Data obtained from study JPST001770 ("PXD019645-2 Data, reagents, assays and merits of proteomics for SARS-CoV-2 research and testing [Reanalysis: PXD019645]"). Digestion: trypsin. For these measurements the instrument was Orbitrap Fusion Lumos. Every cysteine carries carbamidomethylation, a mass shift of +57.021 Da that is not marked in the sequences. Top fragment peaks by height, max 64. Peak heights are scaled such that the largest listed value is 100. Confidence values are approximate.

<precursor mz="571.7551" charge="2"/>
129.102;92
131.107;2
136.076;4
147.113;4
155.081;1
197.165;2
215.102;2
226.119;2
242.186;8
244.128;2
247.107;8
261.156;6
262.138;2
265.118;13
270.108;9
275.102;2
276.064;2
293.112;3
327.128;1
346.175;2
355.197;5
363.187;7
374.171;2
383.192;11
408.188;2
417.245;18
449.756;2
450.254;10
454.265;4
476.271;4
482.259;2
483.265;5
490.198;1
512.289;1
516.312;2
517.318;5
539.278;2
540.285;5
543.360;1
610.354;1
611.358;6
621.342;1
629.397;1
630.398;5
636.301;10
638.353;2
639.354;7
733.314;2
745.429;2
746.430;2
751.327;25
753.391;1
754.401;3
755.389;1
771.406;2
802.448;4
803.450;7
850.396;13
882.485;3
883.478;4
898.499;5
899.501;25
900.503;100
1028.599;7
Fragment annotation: [(129.102, "y1-H2O"), (751.327, "y6"), (265.118, "a2"), (850.396, "y7"), (636.301, "y5"), (363.187, "y3"), (136.076, "immonium Y"), (147.113, "y1"), (476.271, "y4"), (293.112, "b2"), (262.138, "y2"), (733.314, "y6-H2O"), (374.171, "b3-H2O"), (244.128, "y2-H2O"), (275.102, "b2-H2O")]
Best candidate: EYVDCLTDK
Certainty: near certain, 99%
Modifications: only the fixed ones | Calculated mass: 1141.4961 Da | Bond coverage: 7 of 8 | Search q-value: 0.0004 | Observed mass: 1141.496 Da | Residues whose order the peaks leave open: E1-Y2